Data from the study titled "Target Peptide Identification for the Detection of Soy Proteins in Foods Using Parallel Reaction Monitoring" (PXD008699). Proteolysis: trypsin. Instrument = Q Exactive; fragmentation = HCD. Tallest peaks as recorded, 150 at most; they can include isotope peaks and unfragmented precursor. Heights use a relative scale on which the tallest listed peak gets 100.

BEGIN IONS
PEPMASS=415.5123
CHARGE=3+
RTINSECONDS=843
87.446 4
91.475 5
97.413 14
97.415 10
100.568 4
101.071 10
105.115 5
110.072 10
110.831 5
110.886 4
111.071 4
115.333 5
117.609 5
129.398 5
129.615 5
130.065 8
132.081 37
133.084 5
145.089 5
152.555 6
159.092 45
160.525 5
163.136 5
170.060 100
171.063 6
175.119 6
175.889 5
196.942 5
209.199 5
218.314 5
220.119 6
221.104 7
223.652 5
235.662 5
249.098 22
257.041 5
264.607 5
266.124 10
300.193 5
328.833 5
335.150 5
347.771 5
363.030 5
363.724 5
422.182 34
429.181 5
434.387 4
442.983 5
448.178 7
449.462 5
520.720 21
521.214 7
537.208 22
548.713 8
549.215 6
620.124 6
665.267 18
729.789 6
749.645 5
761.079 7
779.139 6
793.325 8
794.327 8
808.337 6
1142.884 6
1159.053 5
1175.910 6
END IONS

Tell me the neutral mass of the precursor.
1243.515 Da [(m/z − 1.00728) × 3].

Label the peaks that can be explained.
y1 +R	175.119
y2 +C[Carbamidomethyl]	335.150
y3 +S	422.182
y4 +D	537.208
y5 +Q	665.267
y6 +Q	793.325
y8-H2O^2+	520.720
y8-NH3^2+	521.214
immonium Q	101.071
immonium H	110.072
immonium W	159.092

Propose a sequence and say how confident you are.
WQHQQDSC[Carbamidomethyl]R
Assignment confidence: 0.99

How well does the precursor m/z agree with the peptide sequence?
theoretical_mz=415.5124; error=-0.1 ppm.

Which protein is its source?
2S seed storage albumin protein (P19594), residues 24 to 32; the same sequence is also encoded elsewhere (other genes: 1).